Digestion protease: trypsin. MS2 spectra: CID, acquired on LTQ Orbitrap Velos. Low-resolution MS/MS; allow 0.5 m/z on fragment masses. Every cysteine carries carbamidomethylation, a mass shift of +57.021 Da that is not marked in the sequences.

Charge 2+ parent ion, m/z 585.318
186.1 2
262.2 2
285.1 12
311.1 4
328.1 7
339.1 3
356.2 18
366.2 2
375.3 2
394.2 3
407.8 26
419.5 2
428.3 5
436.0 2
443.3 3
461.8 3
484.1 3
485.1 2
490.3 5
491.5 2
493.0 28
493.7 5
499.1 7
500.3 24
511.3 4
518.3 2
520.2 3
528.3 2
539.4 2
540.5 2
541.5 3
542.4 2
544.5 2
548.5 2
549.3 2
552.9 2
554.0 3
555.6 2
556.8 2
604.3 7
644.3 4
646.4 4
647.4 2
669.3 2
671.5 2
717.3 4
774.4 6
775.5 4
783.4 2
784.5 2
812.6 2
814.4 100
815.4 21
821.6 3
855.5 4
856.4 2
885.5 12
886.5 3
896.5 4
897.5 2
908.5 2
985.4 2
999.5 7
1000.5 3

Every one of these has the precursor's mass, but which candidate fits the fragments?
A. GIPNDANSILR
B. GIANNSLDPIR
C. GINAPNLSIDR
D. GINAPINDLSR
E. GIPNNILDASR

D fits best.

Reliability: 0.99
Fragment matches: 262.2 (y2), 375.3 (y3), 490.3 (y4), 604.3 (y5), 717.3 (y6), 814.4 (y7), 407.8 (y7²⁺), 885.5 (y8), 999.5 (y9), 500.3 (y9²⁺), 556.8 (y10²⁺), 285.1 (b3), 356.2 (b4), 908.5 (b9), 339.1 (b4-NH3), 549.3 (b6-NH3), 328.1 (a4), 815.4 (y7 isotope), 886.5 (y8 isotope), 1000.5 (y9 isotope)